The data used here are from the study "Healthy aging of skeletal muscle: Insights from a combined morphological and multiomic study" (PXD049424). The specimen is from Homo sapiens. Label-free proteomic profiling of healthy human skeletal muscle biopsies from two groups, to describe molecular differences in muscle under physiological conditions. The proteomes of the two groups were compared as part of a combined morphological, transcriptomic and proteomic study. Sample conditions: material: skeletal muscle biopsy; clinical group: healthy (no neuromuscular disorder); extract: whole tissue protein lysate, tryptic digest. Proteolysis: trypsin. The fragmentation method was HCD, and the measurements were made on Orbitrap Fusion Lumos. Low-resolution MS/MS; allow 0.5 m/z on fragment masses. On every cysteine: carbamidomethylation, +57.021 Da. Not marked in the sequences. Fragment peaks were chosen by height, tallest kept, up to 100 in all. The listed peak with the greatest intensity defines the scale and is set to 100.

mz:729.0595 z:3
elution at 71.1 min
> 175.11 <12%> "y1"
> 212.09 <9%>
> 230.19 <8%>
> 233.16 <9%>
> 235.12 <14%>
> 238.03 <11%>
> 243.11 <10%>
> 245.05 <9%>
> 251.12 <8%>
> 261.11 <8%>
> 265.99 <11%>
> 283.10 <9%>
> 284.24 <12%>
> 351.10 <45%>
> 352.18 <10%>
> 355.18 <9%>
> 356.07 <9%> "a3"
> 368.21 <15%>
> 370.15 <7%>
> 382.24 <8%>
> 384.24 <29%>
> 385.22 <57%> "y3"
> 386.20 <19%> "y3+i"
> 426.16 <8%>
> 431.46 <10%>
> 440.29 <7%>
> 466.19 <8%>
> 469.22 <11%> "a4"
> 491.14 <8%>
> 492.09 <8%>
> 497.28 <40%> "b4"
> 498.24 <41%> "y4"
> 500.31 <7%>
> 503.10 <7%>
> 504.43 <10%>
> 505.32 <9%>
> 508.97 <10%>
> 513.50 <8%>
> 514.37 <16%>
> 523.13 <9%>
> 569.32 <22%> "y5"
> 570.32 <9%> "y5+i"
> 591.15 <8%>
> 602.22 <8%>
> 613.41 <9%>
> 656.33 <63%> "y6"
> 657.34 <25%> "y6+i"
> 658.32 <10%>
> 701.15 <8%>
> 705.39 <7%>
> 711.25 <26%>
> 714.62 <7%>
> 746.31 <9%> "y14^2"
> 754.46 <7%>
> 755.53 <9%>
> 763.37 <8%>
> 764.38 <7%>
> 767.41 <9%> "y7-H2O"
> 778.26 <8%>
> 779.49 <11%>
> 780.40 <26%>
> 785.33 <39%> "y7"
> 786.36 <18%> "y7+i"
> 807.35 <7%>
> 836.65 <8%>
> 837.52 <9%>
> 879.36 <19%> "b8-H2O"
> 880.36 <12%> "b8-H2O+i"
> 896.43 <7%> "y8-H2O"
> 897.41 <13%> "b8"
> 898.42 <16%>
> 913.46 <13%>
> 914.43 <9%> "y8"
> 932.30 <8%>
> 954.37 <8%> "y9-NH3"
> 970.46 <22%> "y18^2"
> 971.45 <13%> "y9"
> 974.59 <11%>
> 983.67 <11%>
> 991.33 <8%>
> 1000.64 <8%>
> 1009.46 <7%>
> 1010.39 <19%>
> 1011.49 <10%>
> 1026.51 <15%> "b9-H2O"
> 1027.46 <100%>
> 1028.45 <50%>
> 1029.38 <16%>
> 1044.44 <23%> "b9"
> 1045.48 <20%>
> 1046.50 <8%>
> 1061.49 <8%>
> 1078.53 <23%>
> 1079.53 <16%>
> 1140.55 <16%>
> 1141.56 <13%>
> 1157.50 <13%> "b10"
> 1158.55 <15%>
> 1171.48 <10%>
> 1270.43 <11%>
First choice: VFHLPTTTFIGGQ[+0.9840]ESALPLR
ID confidence: strong
Close rivals: VFHLPTTTFIGGQESALPLR with an M+1 precursor (very weak)
PTMs: deamidation on Q13 | Formula: C101H157N25O29 | Calculated monoisotopic mass: 2184.1579 Da | Error: -0.6 ppm | Backbone bonds with an ion: 14 of 19 | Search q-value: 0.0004 | Protein match: 2-oxoglutarate dehydrogenase complex component E1 (OGDH, Q02218) | Protein's organism: Homo sapiens | Precursor neutral mass: 2184.157 Da